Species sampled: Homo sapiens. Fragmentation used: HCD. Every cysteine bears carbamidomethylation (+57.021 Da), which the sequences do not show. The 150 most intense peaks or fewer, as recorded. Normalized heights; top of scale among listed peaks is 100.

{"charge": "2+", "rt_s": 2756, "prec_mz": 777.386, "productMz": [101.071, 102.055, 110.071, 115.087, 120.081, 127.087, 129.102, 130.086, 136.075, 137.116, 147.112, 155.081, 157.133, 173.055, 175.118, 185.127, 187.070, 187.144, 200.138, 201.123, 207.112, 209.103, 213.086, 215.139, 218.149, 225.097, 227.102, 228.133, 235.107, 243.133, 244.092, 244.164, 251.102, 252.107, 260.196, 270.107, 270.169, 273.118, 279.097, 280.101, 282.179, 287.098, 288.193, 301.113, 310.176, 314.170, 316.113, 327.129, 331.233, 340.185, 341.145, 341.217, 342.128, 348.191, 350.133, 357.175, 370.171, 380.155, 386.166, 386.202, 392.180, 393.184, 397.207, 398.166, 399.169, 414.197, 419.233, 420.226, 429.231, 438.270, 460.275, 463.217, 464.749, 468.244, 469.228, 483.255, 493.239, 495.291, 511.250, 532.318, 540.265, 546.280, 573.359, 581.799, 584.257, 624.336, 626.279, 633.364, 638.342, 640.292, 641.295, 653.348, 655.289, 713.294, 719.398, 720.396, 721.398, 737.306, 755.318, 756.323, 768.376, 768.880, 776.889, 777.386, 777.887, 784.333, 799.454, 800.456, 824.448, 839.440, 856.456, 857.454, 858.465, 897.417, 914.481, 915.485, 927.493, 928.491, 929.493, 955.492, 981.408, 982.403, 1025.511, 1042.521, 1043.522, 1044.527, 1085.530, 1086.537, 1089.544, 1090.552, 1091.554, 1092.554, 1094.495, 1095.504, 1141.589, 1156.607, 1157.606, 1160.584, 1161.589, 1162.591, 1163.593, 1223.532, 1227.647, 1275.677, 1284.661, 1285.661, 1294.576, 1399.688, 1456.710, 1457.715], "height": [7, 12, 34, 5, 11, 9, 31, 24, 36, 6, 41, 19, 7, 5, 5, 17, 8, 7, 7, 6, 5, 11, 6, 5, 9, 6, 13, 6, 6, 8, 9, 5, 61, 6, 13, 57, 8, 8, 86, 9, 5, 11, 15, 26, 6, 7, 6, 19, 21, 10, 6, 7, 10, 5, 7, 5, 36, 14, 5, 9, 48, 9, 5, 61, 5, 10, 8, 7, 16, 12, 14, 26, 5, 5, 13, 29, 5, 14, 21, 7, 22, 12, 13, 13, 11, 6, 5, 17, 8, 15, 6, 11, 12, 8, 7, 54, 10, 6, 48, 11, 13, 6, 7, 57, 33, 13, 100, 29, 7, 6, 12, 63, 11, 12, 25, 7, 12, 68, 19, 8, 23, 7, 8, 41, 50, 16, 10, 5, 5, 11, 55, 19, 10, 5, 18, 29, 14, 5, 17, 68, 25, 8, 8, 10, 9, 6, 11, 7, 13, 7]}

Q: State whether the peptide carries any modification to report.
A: No.

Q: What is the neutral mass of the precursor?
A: 1552.757 Da, i.e. (m/z − 1.00728) × 2.

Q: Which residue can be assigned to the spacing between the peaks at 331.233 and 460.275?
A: Between the peaks lies a gap of 129.042, matching glutamate (E), for which the residue mass is 129.043.

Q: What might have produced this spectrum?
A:
#1 PGDGAIEDPELEAIK (very high)

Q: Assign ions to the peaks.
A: E immonium at 102.055 | a2 at 127.087 | y1-H2O at 129.102 | y1-NH3 at 130.086 | y1 at 147.112 | b2 at 155.081 | DGA internal at 244.092 | y2 at 260.196 | b3 at 270.107 | GDGA internal at 301.113 | AIE internal at 314.170 | b4 at 327.129 | y3 at 331.233 | PEL internal at 340.185 | EDP internal at 342.128 | DGAI internal at 357.175 | a5 at 370.171 | b5-H2O at 380.155 | b5 at 398.166 | b5 M+1 at 399.169 | y4 at 460.275 | PELE internal at 469.228 | a6 at 483.255 | b6-H2O at 493.239 | b6 at 511.250 | PELEA internal at 540.265 | y5 at 573.359 | b7 at 640.292 | b7 M+1 at 641.295 | PELEAI internal at 653.348 | b8-H2O at 737.306 | b8 at 755.318 | b8 M+1 at 756.323 | precursor-H2O++ at 768.376 | precursor-H2O++ M+1 at 768.880 | precursor++ at 777.386 | precursor++ M+1 at 777.887 | y7 at 799.454 | y7 M+1 at 800.456 | y8 at 914.481 | y8 M+1 at 915.485 | b10 at 981.408 | b10 M+1 at 982.403 | y9-H2O at 1025.511 | y9 at 1043.522 | y9 M+1 at 1044.527 | b11 at 1094.495 | b11 M+1 at 1095.504 | y10 at 1156.607 | y10 M+1 at 1157.606 | b12 at 1223.532 | y11 at 1227.647 | y12 at 1284.661 | y12 M+1 at 1285.661 | b13 at 1294.576 | y13 at 1399.688 | y14 at 1456.710 | y14 M+1 at 1457.715

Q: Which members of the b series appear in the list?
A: b2, b3, b4, b5, b6, b7, b8, b10, b11, b12 and b13.

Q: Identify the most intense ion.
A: The peak at m/z 799.454 is assigned to y7, which represents the last 7 residues (PELEAIK), charge 1+.